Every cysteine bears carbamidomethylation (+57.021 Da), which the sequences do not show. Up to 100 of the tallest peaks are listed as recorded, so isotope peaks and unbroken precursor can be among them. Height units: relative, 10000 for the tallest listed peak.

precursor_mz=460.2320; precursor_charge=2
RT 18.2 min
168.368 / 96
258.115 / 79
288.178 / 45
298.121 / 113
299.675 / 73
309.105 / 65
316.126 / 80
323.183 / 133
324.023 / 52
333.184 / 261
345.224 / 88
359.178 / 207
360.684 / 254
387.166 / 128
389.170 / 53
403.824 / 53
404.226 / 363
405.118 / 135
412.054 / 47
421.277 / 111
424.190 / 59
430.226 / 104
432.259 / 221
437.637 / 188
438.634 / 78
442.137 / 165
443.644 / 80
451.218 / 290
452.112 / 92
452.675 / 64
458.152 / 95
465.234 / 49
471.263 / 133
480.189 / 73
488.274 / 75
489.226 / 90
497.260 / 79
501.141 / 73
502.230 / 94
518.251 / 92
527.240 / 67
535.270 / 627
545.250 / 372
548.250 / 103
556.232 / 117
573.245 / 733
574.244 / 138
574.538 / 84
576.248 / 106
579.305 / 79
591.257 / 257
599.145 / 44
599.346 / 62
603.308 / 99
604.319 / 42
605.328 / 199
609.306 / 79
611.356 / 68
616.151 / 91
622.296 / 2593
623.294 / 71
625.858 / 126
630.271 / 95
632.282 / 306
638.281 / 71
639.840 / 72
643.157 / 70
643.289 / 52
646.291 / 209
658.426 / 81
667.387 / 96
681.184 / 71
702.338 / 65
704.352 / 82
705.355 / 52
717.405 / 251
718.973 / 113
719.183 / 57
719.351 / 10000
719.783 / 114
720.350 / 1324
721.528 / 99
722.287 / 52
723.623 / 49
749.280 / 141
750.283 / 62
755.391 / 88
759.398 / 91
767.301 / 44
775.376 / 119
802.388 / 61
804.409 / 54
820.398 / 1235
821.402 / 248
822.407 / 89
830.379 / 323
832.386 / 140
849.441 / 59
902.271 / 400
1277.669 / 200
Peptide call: VTPSMAWK, 0.99
Modifications: none | Monoisotopic mass: 918.4633 Da | Matched intensity: 65% | Backbone bonds with an ion: 6 of 7 | Species: Periconia digitata
Fragment annotation:
y6+: 719.35
y5+: 622.30
y6+ M+1: 720.35
y7+: 820.40
int. PSMAW: 573.25
y4+: 535.27
y3+: 404.23
y2+: 333.18
y7+ M+1: 821.40
int. PSMAW M+1: 574.24
int. PSMA: 387.17
y7+ M+2: 822.41
y5+ M+1: 623.29
y7-H2O+: 802.39

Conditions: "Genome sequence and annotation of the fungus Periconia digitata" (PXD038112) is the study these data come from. The sample derives from Periconia digitata. Mycelium ground in liquid nitrogen, sequential Tris/NaCl/urea/guanidine extraction, reduction, alkylation, trypsin digestion, C18 cleanup; nanoUHPLC timsTOF Pro PASEF DDA, Aurora C18 column, 57 min gradient. Sample conditions: strain: Y3 (CNCM I-4278); material: mycelium. Digestion of the proteins employed trypsin. MS used: timsTOF Pro.